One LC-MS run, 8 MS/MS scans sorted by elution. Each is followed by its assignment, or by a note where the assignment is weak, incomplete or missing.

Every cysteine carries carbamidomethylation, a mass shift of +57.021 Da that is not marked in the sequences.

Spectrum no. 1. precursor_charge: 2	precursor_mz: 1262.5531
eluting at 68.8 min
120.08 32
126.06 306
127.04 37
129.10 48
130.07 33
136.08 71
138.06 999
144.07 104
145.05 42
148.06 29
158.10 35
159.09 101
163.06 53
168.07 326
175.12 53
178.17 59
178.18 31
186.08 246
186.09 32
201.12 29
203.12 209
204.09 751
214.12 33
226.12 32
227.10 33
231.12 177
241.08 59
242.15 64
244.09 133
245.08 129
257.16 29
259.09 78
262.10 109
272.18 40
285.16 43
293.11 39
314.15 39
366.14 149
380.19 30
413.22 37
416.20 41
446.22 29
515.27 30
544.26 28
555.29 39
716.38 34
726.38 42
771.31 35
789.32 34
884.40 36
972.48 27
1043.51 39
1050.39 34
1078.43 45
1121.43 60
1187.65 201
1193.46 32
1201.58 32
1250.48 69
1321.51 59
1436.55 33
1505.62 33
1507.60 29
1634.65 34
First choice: MVVGGAQAGDSGTYHCTAAEWIQD (60%) / another sequence or form (40%)
Ions assigned:
120.08 32 (none)
126.06 306 (none)
127.04 37 (none)
129.10 48 (none)
130.07 33 (none)
136.08 71 (Y immonium)
138.06 999 (none)
144.07 104 (none)
145.05 42 (none)
148.06 29 (none)
158.10 35 (none)
159.09 101 (W immonium)
163.06 53 (none)
168.07 326 (none)
175.12 53 (none)
178.17 59 (none)
178.18 31 (none)
186.08 246 (none)
186.09 32 (none)
201.12 29 (none)
203.12 209 (a2+)
204.09 751 (none)
214.12 33 (none)
226.12 32 (none)
227.10 33 (none)
231.12 177 (b2+)
241.08 59 (none)
242.15 64 (none)
244.09 133 (y2-H2O+)
245.08 129 (y2-NH3+)
257.16 29 (none)
259.09 78 (none)
262.10 109 (y2+)
272.18 40 (none)
285.16 43 (none)
293.11 39 (none)
314.15 39 (none)
366.14 149 (none)
380.19 30 (none)
413.22 37 (none)
416.20 41 (none)
446.22 29 (none)
515.27 30 (b6+)
544.26 28 (none)
555.29 39 (none)
716.38 34 (none)
726.38 42 (none)
771.31 35 (none)
789.32 34 (none)
884.40 36 (none)
972.48 27 (none)
1043.51 39 (none)
1050.39 34 (none)
1078.43 45 (none)
1121.43 60 (none)
1187.65 201 (none)
1193.46 32 (none)
1201.58 32 (none)
1250.48 69 (none)
1321.51 59 (none)
1436.55 33 (none)
1505.62 33 (none)
1507.60 29 (none)
1634.65 34 (none)

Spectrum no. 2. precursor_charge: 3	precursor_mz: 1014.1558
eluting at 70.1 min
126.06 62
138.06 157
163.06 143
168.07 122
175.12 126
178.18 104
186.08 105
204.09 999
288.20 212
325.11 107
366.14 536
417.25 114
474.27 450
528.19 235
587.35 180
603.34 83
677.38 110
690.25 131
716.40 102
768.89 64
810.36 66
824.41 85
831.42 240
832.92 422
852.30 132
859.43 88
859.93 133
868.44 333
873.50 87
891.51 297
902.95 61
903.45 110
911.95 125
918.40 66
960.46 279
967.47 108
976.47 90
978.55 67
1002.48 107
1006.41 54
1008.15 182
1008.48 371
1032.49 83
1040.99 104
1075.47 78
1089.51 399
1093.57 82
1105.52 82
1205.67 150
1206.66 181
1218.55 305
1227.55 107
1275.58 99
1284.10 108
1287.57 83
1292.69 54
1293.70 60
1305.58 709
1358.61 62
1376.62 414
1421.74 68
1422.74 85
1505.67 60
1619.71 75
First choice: AVQHLQTISNLSENQ[Deamidated]ASEEEDELGELR (65%) / AVQHLQTISNLSEN[Deamidated]QASEEEDELGELR (35%)
Ions assigned (top candidate):
126.06 62 (none)
138.06 157 (none)
163.06 143 (none)
168.07 122 (none)
175.12 126 (y1+)
178.18 104 (none)
186.08 105 (none)
204.09 999 (none)
288.20 212 (y2+)
325.11 107 (none)
366.14 536 (none)
417.25 114 (y3+)
474.27 450 (y4+)
528.19 235 (none)
587.35 180 (y5+)
603.34 83 (b11++)
677.38 110 (b6+)
690.25 131 (none)
716.40 102 (y6+)
768.89 64 (none)
810.36 66 (y14++)
824.41 85 (b15-NH3++)
831.42 240 (y7+)
832.92 422 (b15++)
852.30 132 (none)
859.43 88 (b16-H2O++)
859.93 133 (b16-NH3++)
868.44 333 (b16++)
873.50 87 (b8-H2O+)
891.51 297 (b8+)
902.95 61 (b17-H2O++)
903.45 110 (b17-NH3++)
911.95 125 (b17++)
918.40 66 (y16++)
960.46 279 (y8+)
967.47 108 (b18-H2O++)
976.47 90 (b18++)
978.55 67 (b9+)
1002.48 107 (none)
1006.41 54 (none)
1008.15 182 (p-H2O+++)
1008.48 371 (p-NH3+++)
1032.49 83 (b19-NH3++)
1040.99 104 (b19++)
1075.47 78 (y19++)
1089.51 399 (y9+)
1093.57 82 (none)
1105.52 82 (b20++)
1205.67 150 (b11+)
1206.66 181 (none)
1218.55 305 (y10+)
1227.55 107 (b22++)
1275.58 99 (b23-NH3++)
1284.10 108 (b23++)
1287.57 83 (y11-H2O+)
1292.69 54 (b12+)
1293.70 60 (b12+ iso1)
1305.58 709 (y11+)
1358.61 62 (y12-H2O+)
1376.62 414 (y12+)
1421.74 68 (b13+)
1422.74 85 (b13+ iso1)
1505.67 60 (y13+)
1619.71 75 (y14+)

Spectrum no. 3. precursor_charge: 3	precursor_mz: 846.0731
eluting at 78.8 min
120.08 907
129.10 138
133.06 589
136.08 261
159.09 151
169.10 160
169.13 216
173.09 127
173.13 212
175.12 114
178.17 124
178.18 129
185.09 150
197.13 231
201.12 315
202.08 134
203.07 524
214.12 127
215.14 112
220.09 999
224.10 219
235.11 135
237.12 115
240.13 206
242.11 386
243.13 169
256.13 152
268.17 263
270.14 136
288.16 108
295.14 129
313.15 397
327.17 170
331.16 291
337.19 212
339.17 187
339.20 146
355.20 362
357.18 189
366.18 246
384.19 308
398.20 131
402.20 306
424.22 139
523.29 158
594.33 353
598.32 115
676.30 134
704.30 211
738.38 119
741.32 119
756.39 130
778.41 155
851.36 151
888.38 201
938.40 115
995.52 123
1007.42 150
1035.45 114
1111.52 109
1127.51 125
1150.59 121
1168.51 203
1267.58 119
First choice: ASTAAPVASPAAPSPGSSGGGGFFSSLSN (90%)
Ions assigned:
120.08 907 (F immonium)
129.10 138 (none)
133.06 589 (y1+)
136.08 261 (none)
159.09 151 (none)
169.10 160 (none)
169.13 216 (none)
173.09 127 (none)
173.13 212 (none)
175.12 114 (none)
178.17 124 (none)
178.18 129 (none)
185.09 150 (none)
197.13 231 (none)
201.12 315 (none)
202.08 134 (y2-H2O+)
203.07 524 (y2-NH3+)
214.12 127 (none)
215.14 112 (none)
220.09 999 (y2+)
224.10 219 (none)
235.11 135 (none)
237.12 115 (none)
240.13 206 (internal AAP)
242.11 386 (b3-H2O+)
243.13 169 (none)
256.13 152 (internal ASP)
268.17 263 (internal APV)
270.14 136 (internal SSL-H2O)
288.16 108 (internal SSL)
295.14 129 (none)
313.15 397 (b4-H2O+)
327.17 170 (internal ASPA)
331.16 291 (b4+)
337.19 212 (internal PAAP)
339.17 187 (internal PSPG)
339.20 146 (internal AAPV)
355.20 362 (internal PVAS)
357.18 189 (none)
366.18 246 (none)
384.19 308 (b5-H2O+)
398.20 131 (none)
402.20 306 (b5+)
424.22 139 (internal PAAPS)
523.29 158 (internal PVASPA)
594.33 353 (none)
598.32 115 (b7+)
676.30 134 (none)
704.30 211 (none)
738.38 119 (b9-H2O+)
741.32 119 (none)
756.39 130 (b9+)
778.41 155 (none)
851.36 151 (none)
888.38 201 (none)
938.40 115 (none)
995.52 123 (b12+)
1007.42 150 (none)
1035.45 114 (none)
1111.52 109 (none)
1127.51 125 (none)
1150.59 121 (none)
1168.51 203 (none)
1267.58 119 (none)

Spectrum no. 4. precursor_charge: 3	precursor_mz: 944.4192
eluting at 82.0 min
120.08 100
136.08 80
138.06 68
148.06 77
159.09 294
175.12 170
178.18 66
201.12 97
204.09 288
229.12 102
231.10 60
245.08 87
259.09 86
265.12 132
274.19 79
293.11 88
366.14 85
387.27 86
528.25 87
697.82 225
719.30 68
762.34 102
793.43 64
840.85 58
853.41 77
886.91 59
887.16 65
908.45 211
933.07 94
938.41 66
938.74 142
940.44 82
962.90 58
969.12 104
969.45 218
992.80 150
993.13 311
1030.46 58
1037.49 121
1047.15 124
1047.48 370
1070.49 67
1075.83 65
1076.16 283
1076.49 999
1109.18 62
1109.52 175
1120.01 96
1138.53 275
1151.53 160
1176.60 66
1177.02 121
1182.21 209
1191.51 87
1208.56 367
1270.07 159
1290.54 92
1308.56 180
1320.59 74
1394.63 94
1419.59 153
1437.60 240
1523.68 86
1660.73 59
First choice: EYWDYESHVVEWGNQ[Deamidated]DDYQLVR (95%)
Ions assigned:
120.08 100 (none)
136.08 80 (Y immonium)
138.06 68 (none)
148.06 77 (none)
159.09 294 (W immonium)
175.12 170 (y1+)
178.18 66 (none)
201.12 97 (internal VE-CO)
204.09 288 (none)
229.12 102 (internal VE)
231.10 60 (none)
245.08 87 (internal Q[Deamidated]D)
259.09 86 (none)
265.12 132 (a2+)
274.19 79 (y2+)
293.11 88 (b2+)
366.14 85 (none)
387.27 86 (y3+)
528.25 87 (none)
697.82 225 (y11++)
719.30 68 (b11++)
762.34 102 (y12++)
793.43 64 (y6+)
840.85 58 (b13++)
853.41 77 (none)
886.91 59 (none)
887.16 65 (none)
908.45 211 (y7+)
933.07 94 (none)
938.41 66 (p-H2O+++)
938.74 142 (p-NH3+++)
940.44 82 (none)
962.90 58 (none)
969.12 104 (none)
969.45 218 (none)
992.80 150 (none)
993.13 311 (none)
1030.46 58 (none)
1037.49 121 (y8+)
1047.15 124 (none)
1047.48 370 (none)
1070.49 67 (none)
1075.83 65 (none)
1076.16 283 (none)
1076.49 999 (none)
1109.18 62 (none)
1109.52 175 (none)
1120.01 96 (none)
1138.53 275 (none)
1151.53 160 (y9+)
1176.60 66 (none)
1177.02 121 (y19++)
1182.21 209 (none)
1191.51 87 (none)
1208.56 367 (y10+)
1270.07 159 (y20++)
1290.54 92 (b10-H2O+)
1308.56 180 (b10+)
1320.59 74 (none)
1394.63 94 (y11+)
1419.59 153 (b11-H2O+)
1437.60 240 (b11+)
1523.68 86 (y12+)
1660.73 59 (none)

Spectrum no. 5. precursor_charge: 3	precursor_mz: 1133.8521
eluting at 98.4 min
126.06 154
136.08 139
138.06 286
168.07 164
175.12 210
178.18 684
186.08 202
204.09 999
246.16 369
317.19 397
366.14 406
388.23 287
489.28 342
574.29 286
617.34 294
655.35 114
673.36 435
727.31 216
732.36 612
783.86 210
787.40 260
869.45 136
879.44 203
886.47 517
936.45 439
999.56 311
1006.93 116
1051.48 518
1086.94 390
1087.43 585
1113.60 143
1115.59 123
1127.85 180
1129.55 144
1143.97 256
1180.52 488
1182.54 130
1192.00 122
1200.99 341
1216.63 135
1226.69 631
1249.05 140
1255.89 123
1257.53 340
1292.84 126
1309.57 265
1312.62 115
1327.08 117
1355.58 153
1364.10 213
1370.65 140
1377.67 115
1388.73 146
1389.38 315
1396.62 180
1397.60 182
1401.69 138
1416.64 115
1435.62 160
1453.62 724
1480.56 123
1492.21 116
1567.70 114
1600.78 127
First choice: unknown

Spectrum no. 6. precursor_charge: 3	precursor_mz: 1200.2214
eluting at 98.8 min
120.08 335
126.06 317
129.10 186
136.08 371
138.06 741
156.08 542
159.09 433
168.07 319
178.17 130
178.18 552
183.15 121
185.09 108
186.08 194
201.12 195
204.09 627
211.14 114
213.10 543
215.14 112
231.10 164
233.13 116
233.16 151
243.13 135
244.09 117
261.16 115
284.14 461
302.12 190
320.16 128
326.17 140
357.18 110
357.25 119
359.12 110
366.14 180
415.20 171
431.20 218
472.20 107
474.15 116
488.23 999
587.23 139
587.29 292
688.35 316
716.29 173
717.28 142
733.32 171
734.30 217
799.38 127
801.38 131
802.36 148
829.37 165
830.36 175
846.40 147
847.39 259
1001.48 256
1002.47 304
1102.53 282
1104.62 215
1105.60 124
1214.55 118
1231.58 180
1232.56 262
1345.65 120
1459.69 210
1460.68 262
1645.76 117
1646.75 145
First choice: AEQLASGGDLNPDVEPVDVPEDEM[Oxidation]AGRSHMMQR with an M+2 precursor (25%) / AEQLASGGDLNPDVEPVDVPEDEMAGRSHMM[Oxidation]QR with an M+2 precursor (20%) / AEQLASGGDLNPDVEPVDVPEDEMAGRSHM[Oxidation]MQR with an M+2 precursor (15%) / PLTQSNGVHYSPLTSDDEQGSEDEHNSTRIER (15%) / another sequence or form (25%)
Ions assigned (top candidate):
120.08 335 (none)
126.06 317 (none)
129.10 186 (none)
136.08 371 (none)
138.06 741 (none)
156.08 542 (none)
159.09 433 (none)
168.07 319 (none)
178.17 130 (none)
178.18 552 (none)
183.15 121 (none)
185.09 108 (none)
186.08 194 (none)
201.12 195 (none)
204.09 627 (none)
211.14 114 (none)
213.10 543 (none)
215.14 112 (none)
231.10 164 (none)
233.13 116 (none)
233.16 151 (none)
243.13 135 (none)
244.09 117 (none)
261.16 115 (none)
284.14 461 (none)
302.12 190 (none)
320.16 128 (none)
326.17 140 (none)
357.18 110 (none)
357.25 119 (none)
359.12 110 (none)
366.14 180 (none)
415.20 171 (none)
431.20 218 (none)
472.20 107 (none)
474.15 116 (none)
488.23 999 (none)
587.23 139 (none)
587.29 292 (none)
688.35 316 (none)
716.29 173 (none)
717.28 142 (none)
733.32 171 (none)
734.30 217 (none)
799.38 127 (none)
801.38 131 (none)
802.36 148 (none)
829.37 165 (b9+)
830.36 175 (none)
846.40 147 (none)
847.39 259 (none)
1001.48 256 (none)
1002.47 304 (y8+)
1102.53 282 (none)
1104.62 215 (none)
1105.60 124 (none)
1214.55 118 (none)
1231.58 180 (none)
1232.56 262 (none)
1345.65 120 (none)
1459.69 210 (none)
1460.68 262 (none)
1645.76 117 (none)
1646.75 145 (none)

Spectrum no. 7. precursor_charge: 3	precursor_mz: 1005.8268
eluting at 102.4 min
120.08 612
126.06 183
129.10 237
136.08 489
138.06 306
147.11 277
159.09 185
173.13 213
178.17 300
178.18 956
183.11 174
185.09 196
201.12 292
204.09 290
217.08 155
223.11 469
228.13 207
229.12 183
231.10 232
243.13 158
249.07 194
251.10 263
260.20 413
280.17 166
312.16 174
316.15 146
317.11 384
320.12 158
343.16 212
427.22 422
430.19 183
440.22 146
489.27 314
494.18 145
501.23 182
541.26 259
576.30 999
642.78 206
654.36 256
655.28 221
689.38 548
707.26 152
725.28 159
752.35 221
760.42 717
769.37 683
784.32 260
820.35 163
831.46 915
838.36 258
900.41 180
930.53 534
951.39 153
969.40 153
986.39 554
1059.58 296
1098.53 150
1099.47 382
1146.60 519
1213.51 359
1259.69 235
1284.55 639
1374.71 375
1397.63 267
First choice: SYSSSSGSLMPSLENLDLSQ[Deamidated]VAAISNDLK with an M+1 precursor (85%) / another sequence or form (15%)
Ions assigned:
120.08 612 (none)
126.06 183 (none)
129.10 237 (y1-H2O+)
136.08 489 (Y immonium)
138.06 306 (none)
147.11 277 (y1+)
159.09 185 (none)
173.13 213 (internal SL-CO)
178.17 300 (none)
178.18 956 (none)
183.11 174 (internal SL-H2O)
185.09 196 (internal PS)
201.12 292 (internal SL)
204.09 290 (none)
217.08 155 (internal SQ[Deamidated])
223.11 469 (a2+)
228.13 207 (internal NL)
229.12 183 (internal LD)
231.10 232 (none)
243.13 158 (internal LE)
249.07 194 (none)
251.10 263 (b2+)
260.20 413 (y2+)
280.17 166 (none)
312.16 174 (none)
316.15 146 (internal DLS)
317.11 384 (internal SND)
320.12 158 (b3-H2O+)
343.16 212 (internal NLD)
427.22 422 (internal PSLE)
430.19 183 (internal ISND)
440.22 146 (none)
489.27 314 (y4+)
494.18 145 (none)
501.23 182 (none)
541.26 259 (internal PSLEN)
576.30 999 (y5+)
642.78 206 (none)
654.36 256 (none)
655.28 221 (none)
689.38 548 (y6+)
707.26 152 (none)
725.28 159 (b8-H2O+)
752.35 221 (none)
760.42 717 (y7+)
769.37 683 (none)
784.32 260 (none)
820.35 163 (none)
831.46 915 (y8+)
838.36 258 (b9-H2O+)
900.41 180 (none)
930.53 534 (y9+)
951.39 153 (none)
969.40 153 (b10-H2O+)
986.39 554 (none)
1059.58 296 (y10+)
1098.53 150 (none)
1099.47 382 (none)
1146.60 519 (y11+)
1213.51 359 (none)
1259.69 235 (y12+)
1284.55 639 (none)
1374.71 375 (y13+)
1397.63 267 (none)

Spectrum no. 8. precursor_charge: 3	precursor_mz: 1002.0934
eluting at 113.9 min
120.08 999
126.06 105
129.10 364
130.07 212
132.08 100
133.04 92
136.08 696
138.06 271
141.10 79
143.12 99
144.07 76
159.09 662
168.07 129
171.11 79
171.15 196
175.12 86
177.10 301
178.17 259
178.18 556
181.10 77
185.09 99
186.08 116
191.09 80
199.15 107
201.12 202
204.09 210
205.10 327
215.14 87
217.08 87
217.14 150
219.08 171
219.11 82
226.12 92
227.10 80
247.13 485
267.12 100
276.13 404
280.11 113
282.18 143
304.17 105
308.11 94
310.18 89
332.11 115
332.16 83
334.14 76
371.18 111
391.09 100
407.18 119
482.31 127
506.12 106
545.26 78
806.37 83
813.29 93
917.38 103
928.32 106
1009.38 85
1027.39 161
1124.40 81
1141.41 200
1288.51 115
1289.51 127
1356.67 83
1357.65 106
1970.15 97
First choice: GFAFDCDDVNFTTDNLCFVGLMSMID (90%)
Ions assigned:
120.08 999 (F immonium)
126.06 105 (none)
129.10 364 (none)
130.07 212 (none)
132.08 100 (none)
133.04 92 (C(cam) immonium)
136.08 696 (none)
138.06 271 (none)
141.10 79 (none)
143.12 99 (none)
144.07 76 (none)
159.09 662 (none)
168.07 129 (none)
171.11 79 (none)
171.15 196 (none)
175.12 86 (none)
177.10 301 (a2+)
178.17 259 (none)
178.18 556 (none)
181.10 77 (none)
185.09 99 (none)
186.08 116 (none)
191.09 80 (none)
199.15 107 (none)
201.12 202 (none)
204.09 210 (none)
205.10 327 (b2+)
215.14 87 (none)
217.08 87 (none)
217.14 150 (none)
219.08 171 (none)
219.11 82 (none)
226.12 92 (none)
227.10 80 (none)
247.13 485 (y2+)
267.12 100 (none)
276.13 404 (b3+)
280.11 113 (none)
282.18 143 (none)
304.17 105 (internal FVG)
308.11 94 (none)
310.18 89 (none)
332.11 115 (none)
332.16 83 (internal LMS)
334.14 76 (internal AFD)
371.18 111 (none)
391.09 100 (internal DCD)
407.18 119 (internal CFV)
482.31 127 (none)
506.12 106 (internal DCDD)
545.26 78 (none)
806.37 83 (none)
813.29 93 (b7+)
917.38 103 (none)
928.32 106 (b8+)
1009.38 85 (b9-H2O+)
1027.39 161 (b9+)
1124.40 81 (b10-NH3+)
1141.41 200 (b10+)
1288.51 115 (b11+)
1289.51 127 (b11+ iso1)
1356.67 83 (none)
1357.65 106 (none)
1970.15 97 (none)

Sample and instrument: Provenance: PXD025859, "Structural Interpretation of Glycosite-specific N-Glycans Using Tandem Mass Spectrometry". The study develops StrucGP, an algorithm for interpreting site-specific N-glycan structures on intact glycopeptides from tandem mass spectra. Intact glycopeptides from mouse brain, Drosophila cells and a mixture of four standard glycoproteins were analysed, using different combinations of desalting and enrichment columns and exoglycosidase digestions (sialidase, fucosidase, hexosaminidase, galactosidase) to validate the structure assignments. The sample: organism: Mus musculus; material: brain; treatment: sialidase. The proteins underwent trypsin digestion. Precursors were fragmented using HCD; instrument: Orbitrap Fusion Lumos.